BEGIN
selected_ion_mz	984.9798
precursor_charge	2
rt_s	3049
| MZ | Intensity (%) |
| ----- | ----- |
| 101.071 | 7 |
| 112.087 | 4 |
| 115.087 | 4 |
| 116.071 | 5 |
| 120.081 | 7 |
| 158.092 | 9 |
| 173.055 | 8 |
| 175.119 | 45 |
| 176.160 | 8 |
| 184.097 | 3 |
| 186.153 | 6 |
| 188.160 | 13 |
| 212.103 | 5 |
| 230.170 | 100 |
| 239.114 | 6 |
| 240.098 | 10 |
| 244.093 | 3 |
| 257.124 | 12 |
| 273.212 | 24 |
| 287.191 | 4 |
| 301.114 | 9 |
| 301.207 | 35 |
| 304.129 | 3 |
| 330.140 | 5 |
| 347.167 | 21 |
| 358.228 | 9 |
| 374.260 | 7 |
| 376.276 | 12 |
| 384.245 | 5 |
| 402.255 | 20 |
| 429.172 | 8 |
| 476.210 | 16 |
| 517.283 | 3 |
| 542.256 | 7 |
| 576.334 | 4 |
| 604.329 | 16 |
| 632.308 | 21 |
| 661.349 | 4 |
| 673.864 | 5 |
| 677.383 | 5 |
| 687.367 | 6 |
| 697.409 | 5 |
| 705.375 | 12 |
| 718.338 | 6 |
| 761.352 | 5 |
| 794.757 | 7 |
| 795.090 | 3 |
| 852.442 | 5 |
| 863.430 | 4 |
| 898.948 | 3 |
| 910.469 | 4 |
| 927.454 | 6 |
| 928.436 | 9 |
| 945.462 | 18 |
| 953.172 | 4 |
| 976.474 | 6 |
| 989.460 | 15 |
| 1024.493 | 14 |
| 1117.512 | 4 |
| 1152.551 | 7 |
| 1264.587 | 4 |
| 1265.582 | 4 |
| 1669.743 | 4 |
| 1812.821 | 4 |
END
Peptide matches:
  (tmt)-ATW(ox)TFGDQVLEEGDR, 90%
Mods: a TMT 6/10/11-plex tag on the N-terminus and oxidation on W3 | Molecular formula: C83[13C]4H130N21[15N]O30 | Monoisotopic mass: 1967.9428 Da | Precursor error: +1.2 ppm | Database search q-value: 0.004 | Protein: Titin (Ttn, A2ASS6) | Residues: 15215-15229 | Order taken from the database: G6-D7, L10-E11, G13-D14
Annotation: 175.12 [y1 +R] | 347.17 [y3 +GD] | 476.21 [y4 +E] | 718.34 [y6 +LE] | 945.46 [y8 +QV] | 1117.51 [y10 +GD] | 1264.59 [y11 +F] | 301.21 [b1 +(tmt)-A] | 402.26 [b2 +T] | 604.33 [b3 +W(ox)] | 705.38 [b4 +T] | 852.44 [b5 +F] | 1024.49 [b7 +GD] | 1152.55 [b8 +Q] | 158.09 [y1-NH3] | 330.14 [y3-NH3] | 927.45 [y8-H2O] | 928.44 [y8-NH3] | 384.25 [b2-H2O] | 687.37 [b4-H2O] | 273.21 [a1] | 374.26 [a2] | 576.33 [a3] | 677.38 [a4] | 173.06 [internal GD] | 244.09 [internal DQ] | 301.11 [internal GDQ] | 304.13 [internal TW(ox)] | 101.07 [imm(Q)] | 112.09 [imm(R-NH3)] | 120.08 [imm(F)] | 230.17 [tag ion] | 1265.58 [y11 isotope]

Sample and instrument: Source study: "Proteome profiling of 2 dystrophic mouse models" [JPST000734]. The sample is from Mus musculus. Sample conditions: strain: C57BL/6 background; material: tibialis anterior muscle; health: mixed: healthy and Duchenne muscular dystrophy models; time: 16 weeks of age; multiplexed genotypes: wild type, mdx, mdx52 (3 mice each); fraction: IEF fraction 11. The digestion used trypsin. For these measurements the instrument was Q Exactive and fragmentation was done by HCD.